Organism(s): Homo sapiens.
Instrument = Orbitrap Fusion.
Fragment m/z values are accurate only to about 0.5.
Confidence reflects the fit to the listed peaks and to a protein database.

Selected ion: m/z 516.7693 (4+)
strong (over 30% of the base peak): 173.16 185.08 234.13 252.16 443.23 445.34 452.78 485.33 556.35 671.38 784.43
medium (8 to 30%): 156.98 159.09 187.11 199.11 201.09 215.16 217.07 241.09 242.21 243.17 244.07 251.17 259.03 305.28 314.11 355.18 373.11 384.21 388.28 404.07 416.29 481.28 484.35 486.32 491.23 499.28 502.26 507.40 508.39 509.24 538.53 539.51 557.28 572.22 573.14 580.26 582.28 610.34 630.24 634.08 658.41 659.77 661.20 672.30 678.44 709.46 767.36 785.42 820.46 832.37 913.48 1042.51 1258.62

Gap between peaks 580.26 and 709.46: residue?
Difference 129.20, in line with glutamate (E) (residue mass 129.04).

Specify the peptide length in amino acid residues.
The peptide has 18 residues.

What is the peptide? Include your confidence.
VTK[Label:13C(6)15N(2)]NEEPSEEEIDAPK[Label:13C(6)15N(2)]PK[Label:13C(6)15N(2)]
Confidence: secure, 99%
Other contenders: none

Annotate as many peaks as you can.
234.13  y2-H2O
252.16  y2
671.38  y6
485.33  y4
452.78  y12+++
173.16  a2
556.35  y5
784.43  y7
672.30  y6 isotope
388.28  y3
201.09  b2
355.18  b6++
913.48  y8
709.46  b6
678.44  y12++
557.28  y5 isotope
785.42  y7 isotope
1258.62  y11
1042.51  y9
580.26  b5
486.32  y4 isotope

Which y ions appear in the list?
y2, y3, y4, y5, y6, y7, y8, y9, y11 and y12.

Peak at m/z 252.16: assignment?
For m/z 252.16, the assignment is y2: the last 2 residues (PK), charge 1+.

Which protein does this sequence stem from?
Nucleolar RNA helicase 2 (DDX21, Q9NR30), residues 114 to 131.